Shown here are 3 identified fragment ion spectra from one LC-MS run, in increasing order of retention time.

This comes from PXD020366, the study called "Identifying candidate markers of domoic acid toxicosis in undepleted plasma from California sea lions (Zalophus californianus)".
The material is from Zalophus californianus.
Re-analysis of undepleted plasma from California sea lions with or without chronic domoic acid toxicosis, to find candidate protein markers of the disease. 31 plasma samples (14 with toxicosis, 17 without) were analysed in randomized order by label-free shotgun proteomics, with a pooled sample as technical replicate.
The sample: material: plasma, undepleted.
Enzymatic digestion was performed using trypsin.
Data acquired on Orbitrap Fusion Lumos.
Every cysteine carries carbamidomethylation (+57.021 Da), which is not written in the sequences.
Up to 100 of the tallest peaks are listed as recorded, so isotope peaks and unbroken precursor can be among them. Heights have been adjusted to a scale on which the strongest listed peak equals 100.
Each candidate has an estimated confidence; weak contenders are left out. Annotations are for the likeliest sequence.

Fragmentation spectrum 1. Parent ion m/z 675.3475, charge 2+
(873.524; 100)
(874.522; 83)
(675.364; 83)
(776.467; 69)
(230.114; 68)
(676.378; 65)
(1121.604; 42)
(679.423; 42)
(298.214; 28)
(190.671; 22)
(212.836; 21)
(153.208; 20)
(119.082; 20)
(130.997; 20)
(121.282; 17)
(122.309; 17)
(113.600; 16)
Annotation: [(230.11, "b2"), (679.42, "y6"), (776.47, "y7"), (873.52, "y8"), (874.52, "y8 isotope")]
Peptide call: TQSCPPPPQIPK (prob. 0.90)
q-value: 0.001
Protein match: Complement factor H isoform X1 (CFH, A0A6P9ETT6)
Position in protein: 520-531
Residues whose order the peaks leave open: T1-Q2, S3-C4, P7-K12

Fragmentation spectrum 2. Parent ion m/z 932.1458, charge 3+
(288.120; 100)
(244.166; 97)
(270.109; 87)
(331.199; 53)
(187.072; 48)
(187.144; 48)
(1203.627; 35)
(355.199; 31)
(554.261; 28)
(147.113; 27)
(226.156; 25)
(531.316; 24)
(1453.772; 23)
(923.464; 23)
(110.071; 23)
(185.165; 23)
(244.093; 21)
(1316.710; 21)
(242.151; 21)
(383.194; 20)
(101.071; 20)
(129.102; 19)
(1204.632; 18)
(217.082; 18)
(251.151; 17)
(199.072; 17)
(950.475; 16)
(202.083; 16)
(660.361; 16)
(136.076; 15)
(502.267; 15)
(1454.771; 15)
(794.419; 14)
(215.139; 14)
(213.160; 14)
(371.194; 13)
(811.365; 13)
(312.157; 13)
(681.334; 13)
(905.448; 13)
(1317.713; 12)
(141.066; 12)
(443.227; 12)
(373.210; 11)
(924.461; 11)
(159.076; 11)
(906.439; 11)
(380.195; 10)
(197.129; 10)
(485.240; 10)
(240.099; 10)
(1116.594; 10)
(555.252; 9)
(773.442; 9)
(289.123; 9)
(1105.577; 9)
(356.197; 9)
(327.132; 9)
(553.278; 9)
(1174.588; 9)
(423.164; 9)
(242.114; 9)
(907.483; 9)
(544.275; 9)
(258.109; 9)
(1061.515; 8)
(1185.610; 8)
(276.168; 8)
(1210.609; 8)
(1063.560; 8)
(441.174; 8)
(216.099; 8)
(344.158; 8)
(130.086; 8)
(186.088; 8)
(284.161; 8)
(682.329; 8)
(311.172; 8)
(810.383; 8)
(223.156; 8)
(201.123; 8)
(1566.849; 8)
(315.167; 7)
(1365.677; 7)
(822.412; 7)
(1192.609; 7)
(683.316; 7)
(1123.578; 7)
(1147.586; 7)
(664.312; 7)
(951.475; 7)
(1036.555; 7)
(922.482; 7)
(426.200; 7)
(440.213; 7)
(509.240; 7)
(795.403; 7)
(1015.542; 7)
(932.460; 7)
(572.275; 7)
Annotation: [(101.07, "Q immonium"), (110.07, "H immonium"), (129.10, "y1-H2O"), (130.09, "y1-NH3"), (147.11, "y1"), (159.08, "a2"), (186.09, "int QG"), (187.07, "b2"), (187.14, "int TL-CO"), (197.13, "int TL-H2O"), (199.07, "int DT-H2O"), (201.12, "int LS"), (202.08, "int SN"), (215.14, "int TL"), (216.10, "int TN"), (217.08, "int DT"), (223.16, "int LH-CO"), (226.16, "y2-H2O"), (240.10, "int QE-H2O"), (242.15, "int LQ"), (244.17, "y2"), (251.15, "int LH"), (258.11, "int QE"), (270.11, "b3-H2O"), (288.12, "b3"), (289.12, "b3 isotope"), (315.17, "int SNL"), (331.20, "y3"), (344.16, "int TNQ"), (356.20, "int NLQ"), (371.19, "int LQE"), (380.20, "int ELH"), (383.19, "b4-H2O"), (443.23, "int SNLQ"), (485.24, "int NLQE"), (531.32, "y5"), (660.36, "y6"), (773.44, "y7"), (1015.54, "y9"), (1116.59, "y10"), (1185.61, "y11-H2O"), (1203.63, "y11"), (1204.63, "y11 isotope"), (1316.71, "y12"), (1317.71, "y12 isotope"), (1453.77, "y13"), (1454.77, "y13 isotope"), (1566.85, "y14")]
Peptide call: ADTLQGASNLQELHLSTNQLESLSPK (prob. 0.99)
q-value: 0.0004
Protein match: Leucine-rich alpha-2-glycoprotein (LRG1, A0A6J2C9H9)
Position in protein: 92-117
Residues whose order the peaks leave open: A1-D2, L4-E12, N18-Q19, S22-L23

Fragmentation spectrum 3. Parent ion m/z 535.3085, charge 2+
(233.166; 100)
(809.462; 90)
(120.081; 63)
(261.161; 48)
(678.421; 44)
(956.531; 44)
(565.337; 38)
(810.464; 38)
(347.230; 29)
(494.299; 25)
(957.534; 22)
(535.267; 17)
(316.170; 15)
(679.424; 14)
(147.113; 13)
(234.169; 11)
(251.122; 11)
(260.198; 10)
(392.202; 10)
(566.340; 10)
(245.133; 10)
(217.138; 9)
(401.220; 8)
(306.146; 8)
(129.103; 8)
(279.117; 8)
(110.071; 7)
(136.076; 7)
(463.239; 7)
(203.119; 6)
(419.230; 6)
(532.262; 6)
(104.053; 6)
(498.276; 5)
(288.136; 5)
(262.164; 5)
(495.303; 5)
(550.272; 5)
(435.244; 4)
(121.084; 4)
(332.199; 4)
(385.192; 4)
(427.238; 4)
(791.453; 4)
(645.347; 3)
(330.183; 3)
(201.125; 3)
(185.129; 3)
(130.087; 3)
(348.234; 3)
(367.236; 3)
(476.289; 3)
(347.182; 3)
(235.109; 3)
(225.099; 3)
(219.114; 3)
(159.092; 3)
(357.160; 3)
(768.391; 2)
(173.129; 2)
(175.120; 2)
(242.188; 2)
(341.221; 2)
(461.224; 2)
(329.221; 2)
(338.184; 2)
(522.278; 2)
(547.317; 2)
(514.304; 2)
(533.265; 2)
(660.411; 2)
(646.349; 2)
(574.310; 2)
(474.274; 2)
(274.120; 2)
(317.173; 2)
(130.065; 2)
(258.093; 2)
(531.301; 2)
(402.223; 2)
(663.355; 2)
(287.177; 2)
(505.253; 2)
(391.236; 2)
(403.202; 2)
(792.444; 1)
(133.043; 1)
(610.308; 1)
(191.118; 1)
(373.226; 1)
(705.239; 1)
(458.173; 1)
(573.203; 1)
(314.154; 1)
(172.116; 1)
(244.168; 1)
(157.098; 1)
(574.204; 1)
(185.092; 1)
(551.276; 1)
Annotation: [(104.05, "M immonium"), (120.08, "F immonium"), (121.08, "F immonium isotope"), (129.10, "y1-H2O"), (130.09, "y1-NH3"), (147.11, "y1"), (173.13, "int SL-CO"), (185.13, "int LA"), (191.12, "int AF-CO"), (201.13, "int SL"), (217.14, "int ML-CO"), (219.11, "int AF"), (233.17, "a2"), (234.17, "a2 isotope"), (235.11, "int FS"), (242.19, "y2-H2O"), (245.13, "int ML"), (251.12, "int FM-CO"), (260.20, "y2"), (261.16, "b2"), (262.16, "b2 isotope"), (279.12, "int FM"), (288.14, "int AFS-H2O"), (306.15, "int AFS"), (316.17, "int MLA"), (317.17, "int MLA isotope"), (329.22, "y3-H2O"), (332.20, "int LAF"), (347.23, "y3"), (348.23, "y3 isotope"), (392.20, "b3"), (419.23, "int LAFS"), (463.24, "int FMLA"), (476.29, "y4-H2O"), (494.30, "y4"), (495.30, "y4 isotope"), (565.34, "y5"), (566.34, "y5 isotope"), (660.41, "y6-H2O"), (678.42, "y6"), (679.42, "y6 isotope"), (791.45, "y7-H2O"), (792.44, "y7-NH3"), (809.46, "y7"), (810.46, "y7 isotope"), (956.53, "y8"), (957.53, "y8 isotope")]
Peptide call: IFMLAFSLK (prob. 0.99)
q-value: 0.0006
Protein match: Alpha-1-acid glycoprotein (ORM1, A0A6J2EPK7)
Position in protein: 128-136
Residues whose order the peaks leave open: none